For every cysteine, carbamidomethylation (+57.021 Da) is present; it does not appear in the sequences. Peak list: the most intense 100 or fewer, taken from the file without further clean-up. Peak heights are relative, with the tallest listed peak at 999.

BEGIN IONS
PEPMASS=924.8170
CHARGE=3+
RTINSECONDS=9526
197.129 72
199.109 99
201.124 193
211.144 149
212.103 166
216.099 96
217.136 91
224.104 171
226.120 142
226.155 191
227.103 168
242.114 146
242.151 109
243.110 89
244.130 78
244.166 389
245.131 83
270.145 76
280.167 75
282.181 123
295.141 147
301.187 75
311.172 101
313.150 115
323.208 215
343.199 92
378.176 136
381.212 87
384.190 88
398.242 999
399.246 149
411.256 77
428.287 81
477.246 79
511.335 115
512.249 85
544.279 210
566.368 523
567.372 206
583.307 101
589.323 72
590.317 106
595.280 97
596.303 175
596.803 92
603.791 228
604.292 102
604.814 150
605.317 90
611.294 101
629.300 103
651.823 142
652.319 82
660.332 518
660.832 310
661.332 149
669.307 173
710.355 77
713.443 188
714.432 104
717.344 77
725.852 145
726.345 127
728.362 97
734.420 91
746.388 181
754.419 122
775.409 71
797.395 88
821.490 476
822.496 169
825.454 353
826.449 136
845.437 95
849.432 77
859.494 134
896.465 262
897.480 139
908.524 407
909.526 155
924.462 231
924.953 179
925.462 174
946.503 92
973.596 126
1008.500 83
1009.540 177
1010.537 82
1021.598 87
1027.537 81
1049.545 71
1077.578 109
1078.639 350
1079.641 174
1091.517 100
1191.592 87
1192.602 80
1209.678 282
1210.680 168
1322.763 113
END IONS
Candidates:
1) IPVHQNGLSMNQMLMGLSPNVLPGPK (very high, 99%)
Molecular formula: C121H202N34O34S3 | Calculated mass: 2771.4285 Da | Precursor error: +0.2 ppm | Share of listed intensity explained: 44% | Cleavages seen: 16 of 25 | Precursor neutral mass: 2771.429 Da
Annotated peaks:
244.166,y2 +PK
301.187,y3 +G
398.242,y4 +P
511.335,y5 +L
821.490,y8 +PNV
411.256,y8(2+)
908.524,y9 +S
1021.598,y10 +L
1078.639,y11 +G
1209.678,y12 +M
1322.763,y13 +L
211.144,b2 +IP
746.388,b7
859.494,b8 +L
946.503,b9 +S
1191.592,b11 +MN
596.303,b11(2+)
660.332,b12(2+) +Q
725.852,b13(2+) +M
226.155,y2-18
381.212,y4-17
651.823,b12-17(2+)
717.344,b13-17(2+)
311.172,PNV internal
399.246,y4+i
596.803,b11(2+)+i
652.319,b12-17(2+)+i
660.832,b12(2+)+i
661.332,b12(2+)+2i
822.496,y8+i
909.526,y9+i
1079.641,y11+i
1192.602,b11+i
1210.680,y12+i

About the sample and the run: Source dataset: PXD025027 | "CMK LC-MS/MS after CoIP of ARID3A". The sample was prepared from Homo sapiens. Recorded for this sample: strain: CMK; health: myeloid leukemia of Down syndrome (cell line); extract: anti-ARID3A pull-down. Peptides were produced with trypsin as the protease. MS instrument: Q Exactive HF | fragmentation: HCD.